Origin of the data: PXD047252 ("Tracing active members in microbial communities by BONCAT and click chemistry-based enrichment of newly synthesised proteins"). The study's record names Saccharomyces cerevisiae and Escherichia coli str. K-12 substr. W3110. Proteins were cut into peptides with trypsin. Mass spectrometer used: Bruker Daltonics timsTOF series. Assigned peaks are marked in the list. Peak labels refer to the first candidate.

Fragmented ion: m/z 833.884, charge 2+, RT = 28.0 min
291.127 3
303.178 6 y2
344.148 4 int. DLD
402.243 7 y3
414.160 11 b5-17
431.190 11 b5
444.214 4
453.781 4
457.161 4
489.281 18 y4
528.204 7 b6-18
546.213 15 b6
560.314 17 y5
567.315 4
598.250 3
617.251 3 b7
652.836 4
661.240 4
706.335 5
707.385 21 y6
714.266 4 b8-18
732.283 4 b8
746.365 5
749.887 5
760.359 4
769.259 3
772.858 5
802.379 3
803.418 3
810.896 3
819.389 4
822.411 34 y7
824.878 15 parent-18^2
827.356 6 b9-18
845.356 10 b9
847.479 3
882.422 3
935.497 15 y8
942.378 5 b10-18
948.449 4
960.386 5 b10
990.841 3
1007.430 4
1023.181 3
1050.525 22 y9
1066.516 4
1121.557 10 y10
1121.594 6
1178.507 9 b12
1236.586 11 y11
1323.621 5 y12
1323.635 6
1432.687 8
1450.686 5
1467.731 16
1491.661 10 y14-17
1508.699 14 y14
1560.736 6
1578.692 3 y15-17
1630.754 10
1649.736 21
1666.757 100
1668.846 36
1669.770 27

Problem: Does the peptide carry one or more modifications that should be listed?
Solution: No modifications to list.

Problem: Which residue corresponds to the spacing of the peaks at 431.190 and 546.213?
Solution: The spacing comes out at 115.023. That corresponds to aspartate (D), residue mass 115.027.

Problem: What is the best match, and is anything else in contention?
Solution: ASGQSDADLDFASVQR (confidence 99%)

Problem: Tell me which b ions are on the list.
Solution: b5, b6, b7, b8, b9, b10 and b12.

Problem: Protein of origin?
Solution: Phosphoribosylformylglycinamidine synthase (purL, Q8XA46, Escherichia coli), residues 457 to 472.

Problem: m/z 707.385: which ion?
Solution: What appears at m/z 707.385 is y6, namely the last 6 residues (FASVQR), charge 1+.

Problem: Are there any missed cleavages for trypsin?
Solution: Count: 0.